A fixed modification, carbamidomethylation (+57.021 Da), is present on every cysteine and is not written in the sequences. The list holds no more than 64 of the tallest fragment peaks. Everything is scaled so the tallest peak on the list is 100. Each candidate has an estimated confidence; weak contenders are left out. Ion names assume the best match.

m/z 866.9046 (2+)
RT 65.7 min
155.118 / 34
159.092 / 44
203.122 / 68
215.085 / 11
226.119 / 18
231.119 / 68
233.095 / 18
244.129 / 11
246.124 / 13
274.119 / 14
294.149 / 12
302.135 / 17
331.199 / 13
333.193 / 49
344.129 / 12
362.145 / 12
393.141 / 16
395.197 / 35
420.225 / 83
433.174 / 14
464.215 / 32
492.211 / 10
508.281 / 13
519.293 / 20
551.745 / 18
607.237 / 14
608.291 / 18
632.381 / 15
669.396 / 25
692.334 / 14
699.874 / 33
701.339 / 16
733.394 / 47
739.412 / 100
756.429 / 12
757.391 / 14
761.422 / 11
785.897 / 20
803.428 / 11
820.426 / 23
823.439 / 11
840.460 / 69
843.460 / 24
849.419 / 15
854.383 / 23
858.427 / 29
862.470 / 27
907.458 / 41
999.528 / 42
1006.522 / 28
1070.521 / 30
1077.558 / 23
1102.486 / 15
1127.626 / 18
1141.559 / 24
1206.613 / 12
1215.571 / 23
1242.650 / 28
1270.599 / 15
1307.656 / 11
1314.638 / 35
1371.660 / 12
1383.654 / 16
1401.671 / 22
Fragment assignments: 294.149 is y2+ +M[+15.9949]K, 395.197 is y3+ +T, 508.281 is y4+ +I, 733.394 is y6+ +PQ, 820.426 is y7+ +S, 907.458 is y8+ +S, 1070.521 is y9+ +Y, 1141.559 is y10+ +A, 1270.599 is y11+ +E, 1371.660 is y12+ +T, 231.119 is b2+ +VM, 331.199 is y3-CH4SO+, 669.396 is y6-CH4SO+, 756.429 is y7-CH4SO+, 843.460 is y8-CH4SO+, 1006.522 is y9-CH4SO+, 1077.558 is y10-CH4SO+, 1307.656 is y12-CH4SO+, 203.122 is a2+, 302.135 is int(TEA), 433.174 is int(MTEA)
Rank 1: VMMTEAYSSPQITM[+15.9949]K (confidence 0.99)
Monoisotopic mass: 1731.7882 Da
Mass error: +3.7 ppm
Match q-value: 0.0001
From protein: alpha-glucosidase (BmMal2, D8KY55)
Protein positions: 295-309
Measured neutral mass: 1731.795 Da
Order taken from the database: V1-M2, P10-Q11, M14-K15

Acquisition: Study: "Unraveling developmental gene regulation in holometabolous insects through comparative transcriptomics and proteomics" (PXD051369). In terms of species, the sample is from Bombyx mori. Conditions of this sample: material: whole animal; time: pupa, day 3 post-pupation; stage: pupa. Proteins were proteolysed with trypsin. Run on Orbitrap Exploris 480, fragmented with HCD.